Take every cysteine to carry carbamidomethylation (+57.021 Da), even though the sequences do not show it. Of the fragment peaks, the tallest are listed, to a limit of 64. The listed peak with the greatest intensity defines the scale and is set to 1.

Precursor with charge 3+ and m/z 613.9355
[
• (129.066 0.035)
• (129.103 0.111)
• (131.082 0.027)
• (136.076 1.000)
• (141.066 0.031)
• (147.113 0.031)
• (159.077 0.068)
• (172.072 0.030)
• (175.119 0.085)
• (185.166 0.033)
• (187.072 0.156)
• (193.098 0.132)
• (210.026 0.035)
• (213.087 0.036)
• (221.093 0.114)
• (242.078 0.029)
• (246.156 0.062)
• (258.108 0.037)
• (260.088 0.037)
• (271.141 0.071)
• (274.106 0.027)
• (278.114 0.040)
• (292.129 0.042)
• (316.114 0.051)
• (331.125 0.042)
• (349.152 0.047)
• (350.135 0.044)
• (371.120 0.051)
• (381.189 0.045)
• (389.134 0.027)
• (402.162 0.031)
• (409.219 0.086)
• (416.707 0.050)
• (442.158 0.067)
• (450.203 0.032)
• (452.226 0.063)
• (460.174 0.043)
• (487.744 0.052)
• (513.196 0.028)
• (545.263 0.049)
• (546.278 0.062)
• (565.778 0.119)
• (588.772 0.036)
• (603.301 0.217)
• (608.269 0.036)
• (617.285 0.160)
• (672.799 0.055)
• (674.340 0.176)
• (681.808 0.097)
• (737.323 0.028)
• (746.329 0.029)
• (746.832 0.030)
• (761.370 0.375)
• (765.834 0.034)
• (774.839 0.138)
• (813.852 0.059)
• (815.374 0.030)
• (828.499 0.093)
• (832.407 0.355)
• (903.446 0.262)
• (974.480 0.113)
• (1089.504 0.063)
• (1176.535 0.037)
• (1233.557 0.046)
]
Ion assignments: 129.066 [b2], 131.082 [int(AS-CO)], 136.076 [Imm-Y], 141.066 [int(AS-H2O)], 159.077 [int(AS)], 175.119 [y1], 187.072 [int(GE)], 193.098 [int(GY-CO)], 221.093 [int(GY)], 242.078 [int(GSD-H2O)], 246.156 [y2], 258.108 [int(DAA)], 260.088 [int(GSD)], 274.106 [int(EGS)], 278.114 [int(GYG)], 292.129 [b3], 316.114 [int(GEE)], 331.125 [int(GSDA)], 349.152 [b4], 350.135 [int(YGE)], 381.189 [y7++], 389.134 [int(EGSD)], 409.219 [y3], 416.707 [y8++], 452.226 [y9++], 487.744 [y10++], 545.263 [y11++], 546.278 [y4], 588.772 [y12++], 603.301 [y5], 617.285 [y13++], 672.799 [y14-H2O++], 674.340 [y6], 681.808 [y14++], 737.323 [y15-H2O++], 746.329 [y15++], 746.832 [y15++ 13C], 761.370 [y7], 765.834 [y16-H2O++], 774.839 [y16++], 815.374 [y8-NH3], 832.407 [y8], 903.446 [y9], 974.480 [y10], 1089.504 [y11], 1176.535 [y12], 1233.557 [y13]
Possible peptides:
1) AGYGEEGSDAAASAGHYAR, probability 99%
Modified residues: none | Elemental formula: C76H110N24O30 | Calculated monoisotopic mass: 1838.7820 Da | Precursor error: +1.5 ppm | Explained intensity: 84% | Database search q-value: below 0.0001 | Source protein: protein disulfide-isomerase (Pdi1, D8LR34) | Position in protein: 301-319 | Taxon: Ectocarpus siliculosus | Neutral mass: 1838.785 Da

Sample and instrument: The sample was sourced from Ectocarpus siliculosus. Enzyme used for proteolysis: trypsin. MS instrument: Q Exactive HF-X | fragmentation: HCD.